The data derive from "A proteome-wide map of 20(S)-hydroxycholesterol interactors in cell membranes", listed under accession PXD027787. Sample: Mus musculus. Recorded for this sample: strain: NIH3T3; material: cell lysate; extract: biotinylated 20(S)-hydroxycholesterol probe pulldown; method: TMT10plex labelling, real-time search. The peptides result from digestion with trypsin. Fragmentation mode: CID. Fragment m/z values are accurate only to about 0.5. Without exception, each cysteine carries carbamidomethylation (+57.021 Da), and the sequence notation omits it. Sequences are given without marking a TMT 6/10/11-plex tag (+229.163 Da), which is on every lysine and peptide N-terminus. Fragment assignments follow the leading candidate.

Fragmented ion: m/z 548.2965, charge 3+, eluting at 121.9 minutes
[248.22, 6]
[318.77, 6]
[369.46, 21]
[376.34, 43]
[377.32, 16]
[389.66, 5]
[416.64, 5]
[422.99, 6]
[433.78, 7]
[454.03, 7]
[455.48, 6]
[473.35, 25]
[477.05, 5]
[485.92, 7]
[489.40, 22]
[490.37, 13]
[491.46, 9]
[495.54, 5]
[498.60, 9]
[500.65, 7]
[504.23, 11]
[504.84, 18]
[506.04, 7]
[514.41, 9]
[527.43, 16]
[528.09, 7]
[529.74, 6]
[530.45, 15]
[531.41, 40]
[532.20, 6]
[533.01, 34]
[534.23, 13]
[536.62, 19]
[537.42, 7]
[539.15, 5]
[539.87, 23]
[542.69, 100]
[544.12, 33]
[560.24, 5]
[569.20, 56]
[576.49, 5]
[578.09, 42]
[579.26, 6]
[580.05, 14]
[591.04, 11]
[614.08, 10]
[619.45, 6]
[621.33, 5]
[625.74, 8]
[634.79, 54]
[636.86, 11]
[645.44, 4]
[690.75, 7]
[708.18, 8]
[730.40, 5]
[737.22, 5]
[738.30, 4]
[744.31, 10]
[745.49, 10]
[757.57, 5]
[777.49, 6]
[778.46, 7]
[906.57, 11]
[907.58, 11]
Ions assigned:
m/z 376.34: y1+ +K
m/z 489.40: y2+ +L
m/z 369.46: y4++ +TM(+15.99)
m/z 433.78: y5++ +E
m/z 777.49: b5+
m/z 906.57: b6+ +E
m/z 504.23: b7++ +T
m/z 578.09: b8++ +M(+15.99)
m/z 634.79: b9++ +L
m/z 619.45: y3-NH3+
m/z 569.20: b8-H2O++
m/z 542.69: precursor-H2O+++
Call: TSDPFETM(+15.99)LK (confidence 99%)
Modifications: oxidation on M8
Elemental formula: C67[13C]8H121N13[15N]2O23S
Precursor error: -0.8 ppm
Explained intensity: 41%
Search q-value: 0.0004
Taxon: Mus musculus
Residues whose order the peaks leave open: T1-F5